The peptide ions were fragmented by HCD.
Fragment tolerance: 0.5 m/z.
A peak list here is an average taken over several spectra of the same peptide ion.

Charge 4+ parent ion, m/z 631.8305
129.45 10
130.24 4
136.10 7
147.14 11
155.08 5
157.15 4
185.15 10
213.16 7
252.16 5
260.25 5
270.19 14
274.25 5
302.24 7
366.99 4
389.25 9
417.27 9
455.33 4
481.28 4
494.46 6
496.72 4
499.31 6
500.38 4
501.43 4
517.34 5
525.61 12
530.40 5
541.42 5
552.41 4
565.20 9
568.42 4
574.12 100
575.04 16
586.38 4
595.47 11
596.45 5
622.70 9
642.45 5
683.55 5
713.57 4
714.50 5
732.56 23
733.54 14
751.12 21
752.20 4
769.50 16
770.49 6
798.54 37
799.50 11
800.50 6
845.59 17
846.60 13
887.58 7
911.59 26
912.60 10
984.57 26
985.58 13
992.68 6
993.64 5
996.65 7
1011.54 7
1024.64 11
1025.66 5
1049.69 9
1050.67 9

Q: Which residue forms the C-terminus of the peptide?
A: K = lysine.

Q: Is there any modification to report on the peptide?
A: No reportable modification.

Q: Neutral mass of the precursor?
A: With 1.00728 as the proton mass, (m/z − 1.00728) × 4 = 2523.293 Da.

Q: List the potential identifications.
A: RLGAGLDDLLPSSSSAPSSATSGHLK, very high

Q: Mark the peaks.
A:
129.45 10 unassigned
130.24 4 unassigned
136.10 7 unassigned
147.14 11 y_1
155.08 5 unassigned
157.15 4 unassigned
185.15 10 unassigned
213.16 7 unassigned
252.16 5 b_2-H2O
260.25 5 y_2
270.19 14 b_2
274.25 5 unassigned
302.24 7 unassigned
366.99 4 unassigned
389.25 9 unassigned
417.27 9 unassigned
455.33 4 b_5
481.28 4 unassigned
494.46 6 unassigned
496.72 4 unassigned
499.31 6 unassigned
500.38 4 unassigned
501.43 4 unassigned
517.34 5 unassigned
525.61 12 unassigned
530.40 5 unassigned
541.42 5 y_5
552.41 4 unassigned
565.20 9 unassigned
568.42 4 b_6
574.12 100 unassigned
575.04 16 unassigned
586.38 4 unassigned
595.47 11 unassigned
596.45 5 unassigned
622.70 9 unassigned
642.45 5 y_6
683.55 5 unassigned
713.57 4 y_7
714.50 5 unassigned
732.56 23 unassigned
733.54 14 unassigned
751.12 21 y_16++
752.20 4 unassigned
769.50 16 unassigned
770.49 6 unassigned
798.54 37 b_8
799.50 11 b_8 isotope
800.50 6 unassigned
845.59 17 unassigned
846.60 13 unassigned
887.58 7 y_9
911.59 26 b_9
912.60 10 b_9 isotope
984.57 26 y_10
985.58 13 y_10 isotope
992.68 6 b_21++
993.64 5 unassigned
996.65 7 a_10
1011.54 7 unassigned
1024.64 11 b_10
1025.66 5 b_10 isotope
1049.69 9 unassigned
1050.67 9 unassigned